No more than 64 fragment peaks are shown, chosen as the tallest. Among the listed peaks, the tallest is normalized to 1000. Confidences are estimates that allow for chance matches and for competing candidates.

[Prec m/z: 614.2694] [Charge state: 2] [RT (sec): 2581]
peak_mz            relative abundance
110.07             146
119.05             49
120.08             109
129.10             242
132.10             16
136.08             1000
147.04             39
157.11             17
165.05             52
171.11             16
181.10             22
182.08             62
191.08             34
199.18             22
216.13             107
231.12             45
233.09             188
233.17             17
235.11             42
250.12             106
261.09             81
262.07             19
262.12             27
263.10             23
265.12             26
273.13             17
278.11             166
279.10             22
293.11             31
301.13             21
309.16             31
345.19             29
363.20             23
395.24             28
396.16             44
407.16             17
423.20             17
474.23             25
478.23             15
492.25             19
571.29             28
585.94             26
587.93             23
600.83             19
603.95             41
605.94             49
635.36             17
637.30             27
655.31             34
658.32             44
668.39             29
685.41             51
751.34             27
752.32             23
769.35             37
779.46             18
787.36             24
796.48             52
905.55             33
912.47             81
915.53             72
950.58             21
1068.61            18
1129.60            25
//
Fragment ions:
136.08 immonium Y
278.11 b2
120.08 immonium F
216.13 int. SK
250.12 a2
261.09 b2-17
182.08 y1
658.32 y5
769.35 y6-18
293.11 int. YE
345.19 int. SKF-18
571.29 y4
262.12 int. FN
265.12 int. YE-28
787.36 y6
363.20 int. SKF
279.10 y2-17
492.25 int. ESKF
407.16 int. NYE
First choice: YNYESKFNY
Reliability: 0.99
PTMs: none | Calculated mass: 1226.5244 Da | Precursor mass error: -0.1 ppm | Matched intensity: 51% | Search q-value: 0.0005 | Source protein: Interleukin enhancer-binding factor 3 (ILF3, Q12906) | Residues: 801-809 | Residues the ladder does not order: Y1-N2, K6-N8

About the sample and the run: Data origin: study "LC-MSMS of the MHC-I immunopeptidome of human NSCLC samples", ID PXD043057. Biological source: Homo sapiens. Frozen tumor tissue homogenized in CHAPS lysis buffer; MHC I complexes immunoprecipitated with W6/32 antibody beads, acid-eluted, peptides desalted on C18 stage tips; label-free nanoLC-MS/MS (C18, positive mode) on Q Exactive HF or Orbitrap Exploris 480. Sample details: material: lung tumor tissue; clinical group: non-small cell lung carcinoma; extract: MHC class I immunoprecipitation (W6/32), eluted peptides. Digestion enzyme: none used.